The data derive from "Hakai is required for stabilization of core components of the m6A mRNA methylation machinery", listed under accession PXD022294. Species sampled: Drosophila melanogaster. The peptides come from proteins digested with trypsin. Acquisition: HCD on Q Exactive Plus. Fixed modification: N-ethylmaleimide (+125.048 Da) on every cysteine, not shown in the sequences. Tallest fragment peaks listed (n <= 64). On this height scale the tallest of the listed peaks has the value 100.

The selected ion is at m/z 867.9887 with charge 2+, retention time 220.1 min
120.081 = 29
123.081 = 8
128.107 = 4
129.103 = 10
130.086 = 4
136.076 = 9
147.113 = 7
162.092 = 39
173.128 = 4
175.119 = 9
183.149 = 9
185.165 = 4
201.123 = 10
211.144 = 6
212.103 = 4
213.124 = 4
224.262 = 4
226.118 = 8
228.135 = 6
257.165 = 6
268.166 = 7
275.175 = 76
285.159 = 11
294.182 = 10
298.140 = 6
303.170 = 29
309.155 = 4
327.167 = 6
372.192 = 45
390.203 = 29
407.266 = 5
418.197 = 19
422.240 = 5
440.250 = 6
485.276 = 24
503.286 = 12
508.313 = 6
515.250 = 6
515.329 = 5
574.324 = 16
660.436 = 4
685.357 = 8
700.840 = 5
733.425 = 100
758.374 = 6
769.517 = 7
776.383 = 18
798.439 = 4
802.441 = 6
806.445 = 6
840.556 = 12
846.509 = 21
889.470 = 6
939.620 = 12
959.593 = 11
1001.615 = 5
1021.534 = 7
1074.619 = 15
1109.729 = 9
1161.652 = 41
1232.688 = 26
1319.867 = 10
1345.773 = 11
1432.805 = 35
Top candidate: (ac)-FISLASDLLPQTLFK (likely, 80%)
Fragment assignments:
  120.081 immonium F
  129.103 y1-H2O
  130.086 y1-NH3
  147.113 y1
  162.092 a1
  173.128 internal IS-CO
  183.149 internal LP-CO
  201.123 internal IS
  211.144 internal LP
  226.118 internal PQ
  275.175 a2
  285.159 b2-H2O
  294.182 y2
  303.170 b2
  309.155 internal PQT-H2O
  327.167 internal PQT
  372.192 b3-H2O
  390.203 b3
  407.266 y3
  440.250 internal LPQT
  485.276 b4-H2O
  503.286 b4
  508.313 y4
  574.324 b5
  733.425 y6
  758.374 b7-H2O
  776.383 b7
  846.509 y7
  889.470 b8
  959.593 y8
  1074.619 y9
  1161.652 y10
  1232.688 y11
  1345.773 y12
  1432.805 y13